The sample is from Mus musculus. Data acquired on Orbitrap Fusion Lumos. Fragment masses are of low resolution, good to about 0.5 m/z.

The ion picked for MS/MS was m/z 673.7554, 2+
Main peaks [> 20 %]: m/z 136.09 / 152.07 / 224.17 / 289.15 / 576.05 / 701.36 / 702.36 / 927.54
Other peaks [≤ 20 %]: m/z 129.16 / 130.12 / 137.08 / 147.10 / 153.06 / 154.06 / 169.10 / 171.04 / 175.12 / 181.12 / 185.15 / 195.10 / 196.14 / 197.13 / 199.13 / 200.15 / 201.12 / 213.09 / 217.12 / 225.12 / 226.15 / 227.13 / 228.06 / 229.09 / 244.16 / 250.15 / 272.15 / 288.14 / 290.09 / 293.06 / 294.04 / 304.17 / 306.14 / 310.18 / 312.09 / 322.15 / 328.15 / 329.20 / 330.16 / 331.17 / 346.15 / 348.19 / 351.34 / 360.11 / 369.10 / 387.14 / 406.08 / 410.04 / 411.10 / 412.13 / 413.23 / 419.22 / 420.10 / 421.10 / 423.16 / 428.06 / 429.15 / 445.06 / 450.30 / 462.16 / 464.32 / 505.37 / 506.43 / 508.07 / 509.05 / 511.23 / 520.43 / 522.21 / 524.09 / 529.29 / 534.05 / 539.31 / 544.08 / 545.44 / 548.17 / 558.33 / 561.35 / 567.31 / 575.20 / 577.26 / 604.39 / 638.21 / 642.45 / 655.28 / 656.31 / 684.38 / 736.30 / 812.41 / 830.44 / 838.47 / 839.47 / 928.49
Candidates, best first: {"S[Phospho]AT[Phospho]PEPVTDNR": "99%"}
Formula: C48H81N15O26P2 | Theoretical neutral mass: 1345.4952 Da | Mass error: +0.7 ppm | Explained intensity: 31% | Taxon: Mus musculus | Stretches of unproven order: S1-T3, T8-D9
Peak assignments:
m/z 175.12: y1
m/z 272.15: y2-NH3
m/z 289.15: y2
m/z 322.15: b3-H3PO4
m/z 351.34: y6++
m/z 387.14: y3-NH3
m/z 419.22: b4-H3PO4
m/z 420.10: b3
m/z 421.10: b3 M+1
m/z 464.32: y8++
m/z 505.37: y4
m/z 548.17: b5-H3PO4
m/z 604.39: y5
m/z 684.38: y6-NH3
m/z 701.36: y6
m/z 702.36: y6 M+1
m/z 812.41: y7-H2O
m/z 830.44: y7
m/z 927.54: y8
m/z 928.49: y8 M+1